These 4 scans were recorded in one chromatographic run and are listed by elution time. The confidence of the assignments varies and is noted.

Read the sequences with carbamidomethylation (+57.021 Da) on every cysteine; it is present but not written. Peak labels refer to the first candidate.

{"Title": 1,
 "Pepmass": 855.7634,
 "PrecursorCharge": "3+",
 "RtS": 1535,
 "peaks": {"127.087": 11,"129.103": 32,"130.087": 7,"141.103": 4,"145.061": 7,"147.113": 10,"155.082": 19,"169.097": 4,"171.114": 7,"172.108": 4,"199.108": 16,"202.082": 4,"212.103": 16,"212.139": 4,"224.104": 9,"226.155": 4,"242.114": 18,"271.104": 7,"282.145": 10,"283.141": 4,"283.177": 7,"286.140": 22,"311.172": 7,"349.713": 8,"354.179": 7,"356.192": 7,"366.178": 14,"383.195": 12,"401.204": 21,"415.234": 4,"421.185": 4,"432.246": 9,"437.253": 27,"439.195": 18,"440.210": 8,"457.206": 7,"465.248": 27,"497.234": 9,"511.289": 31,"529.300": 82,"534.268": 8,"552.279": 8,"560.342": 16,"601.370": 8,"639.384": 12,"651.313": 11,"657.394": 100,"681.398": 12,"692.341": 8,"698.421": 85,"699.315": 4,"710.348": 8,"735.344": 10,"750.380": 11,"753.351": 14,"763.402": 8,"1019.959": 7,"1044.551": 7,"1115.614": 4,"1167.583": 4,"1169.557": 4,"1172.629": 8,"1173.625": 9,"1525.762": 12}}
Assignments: y6 (657.394), y1-18 (129.103), y5 (560.342), y6-18 (639.384), y1 (147.113), y13 isotope (1173.625), y13 (1172.629), y18^2 (763.402), y1-17 (130.087), y12 (1115.614)
Sequence: [+42.0106]-TGSPGGPGVSGGSPAGGAGGGSSGLPPSTKK (0.60); or other (0.40)

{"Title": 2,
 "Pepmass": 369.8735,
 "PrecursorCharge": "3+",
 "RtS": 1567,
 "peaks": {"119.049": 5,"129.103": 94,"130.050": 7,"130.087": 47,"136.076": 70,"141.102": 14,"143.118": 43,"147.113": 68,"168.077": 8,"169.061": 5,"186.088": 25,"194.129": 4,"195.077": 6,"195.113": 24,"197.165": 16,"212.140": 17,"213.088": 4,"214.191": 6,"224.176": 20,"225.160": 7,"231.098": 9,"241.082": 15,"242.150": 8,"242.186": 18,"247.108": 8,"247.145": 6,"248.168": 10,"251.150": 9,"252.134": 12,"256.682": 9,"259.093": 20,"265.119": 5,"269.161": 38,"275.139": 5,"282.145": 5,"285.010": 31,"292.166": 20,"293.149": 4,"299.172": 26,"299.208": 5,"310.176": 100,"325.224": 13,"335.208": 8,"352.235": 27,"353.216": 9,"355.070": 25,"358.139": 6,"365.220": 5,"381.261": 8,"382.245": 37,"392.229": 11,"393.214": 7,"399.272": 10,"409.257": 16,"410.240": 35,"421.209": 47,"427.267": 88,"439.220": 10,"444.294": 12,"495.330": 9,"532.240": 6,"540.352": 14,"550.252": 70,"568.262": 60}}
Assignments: y2 (310.176), y1-18 (129.103), b4 (427.267), imm. Y (136.076), y4-18 (550.252), y1 (147.113), y4 (568.262), y1-17 (130.087), y3-18 (421.209), b4-17 (410.240), b3-18 (352.235), internal IQG (299.172), internal QG (186.088), y2-18 (292.166), b2-18 (224.176), internal EE (259.093), b2 (242.186), b4-18 (409.257), internal EE-18 (241.082), b5 (540.352), a4 (399.272), y3 (439.220), b3-17 (353.216), internal EE-28 (231.098), internal IQ (242.150), b2-17 (225.160), a2 (214.191), y2-17 (293.149)
Sequence: KIQGIEEYK (0.99)
Modifications: none
Elemental formula: C50H82N12O16
Taxon: Homo sapiens

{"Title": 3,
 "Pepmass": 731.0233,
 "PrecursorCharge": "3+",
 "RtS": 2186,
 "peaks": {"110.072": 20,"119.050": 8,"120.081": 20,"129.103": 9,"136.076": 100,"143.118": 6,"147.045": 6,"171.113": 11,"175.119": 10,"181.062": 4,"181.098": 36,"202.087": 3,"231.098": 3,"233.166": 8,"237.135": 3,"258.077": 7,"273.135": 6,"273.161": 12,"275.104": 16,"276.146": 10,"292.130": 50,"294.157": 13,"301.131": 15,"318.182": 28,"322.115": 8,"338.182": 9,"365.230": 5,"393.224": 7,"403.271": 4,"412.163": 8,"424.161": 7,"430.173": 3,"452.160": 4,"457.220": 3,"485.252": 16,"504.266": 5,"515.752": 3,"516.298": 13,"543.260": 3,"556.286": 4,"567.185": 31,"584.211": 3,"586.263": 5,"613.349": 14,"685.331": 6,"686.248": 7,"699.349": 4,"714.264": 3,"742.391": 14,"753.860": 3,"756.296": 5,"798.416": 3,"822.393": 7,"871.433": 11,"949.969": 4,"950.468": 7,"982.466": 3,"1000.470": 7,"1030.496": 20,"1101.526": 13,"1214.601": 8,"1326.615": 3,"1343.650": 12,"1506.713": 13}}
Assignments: imm. Y (136.076), b2 (292.130), imm. F (120.081), imm. H (110.072), y3 (485.252), b2-17 (275.104), internal HY (301.131), y4 (613.349), y5 (742.391), y8 (1101.526), y11 (1506.713), internal GVH (294.157), y10 (1343.650), y6 (871.433), y1 (175.119), y2 (338.182), y9 (1214.601), internal HYE-18 (412.163), y7 (1000.470), y15^2 isotope (950.468), internal VGVH (393.224), y12^2 (822.393), internal HY-28 (273.135), y15^2 (949.969), y10-17 (1326.615), internal VH (237.135), internal GVHY (457.220), internal HYE (430.173), y11^2 (753.860), internal HYEL (543.260), internal TE (231.098), y7-18 (982.466)
Sequence: YQVGVHYELTEEEKFYR as its M+1 isotope (0.90)
Modifications: none
Elemental formula: C101H144N24O31
Taxon: Homo sapiens

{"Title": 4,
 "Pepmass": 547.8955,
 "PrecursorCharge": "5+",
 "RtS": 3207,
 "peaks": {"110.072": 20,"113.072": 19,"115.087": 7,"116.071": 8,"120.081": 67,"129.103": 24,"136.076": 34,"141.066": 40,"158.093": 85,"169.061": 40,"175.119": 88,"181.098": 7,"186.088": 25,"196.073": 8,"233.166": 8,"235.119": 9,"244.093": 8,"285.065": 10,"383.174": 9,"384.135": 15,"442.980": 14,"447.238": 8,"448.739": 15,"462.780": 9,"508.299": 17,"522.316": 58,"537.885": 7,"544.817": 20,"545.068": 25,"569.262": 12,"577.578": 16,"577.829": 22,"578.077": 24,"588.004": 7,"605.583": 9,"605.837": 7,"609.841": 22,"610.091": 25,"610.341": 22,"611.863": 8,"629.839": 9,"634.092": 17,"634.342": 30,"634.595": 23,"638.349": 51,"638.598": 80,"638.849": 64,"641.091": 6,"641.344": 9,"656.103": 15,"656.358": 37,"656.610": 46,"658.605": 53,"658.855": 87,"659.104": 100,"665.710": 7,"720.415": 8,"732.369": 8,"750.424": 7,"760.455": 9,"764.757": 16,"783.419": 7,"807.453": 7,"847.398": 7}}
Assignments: y1 (175.119), a2 (158.093), imm. F (120.081), y4 (522.316), b2-17 (169.061), b2 (186.088), imm. H (110.072), y6-17 (760.455), y7^2 (462.780), y10^2 (611.863)
Sequence: NANEMFRIFSRFNALFVRPHIR (0.60); or other (0.40)

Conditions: The biological source of the sample is Homo sapiens. Protein cleavage by trypsin. The fragmentation method was HCD.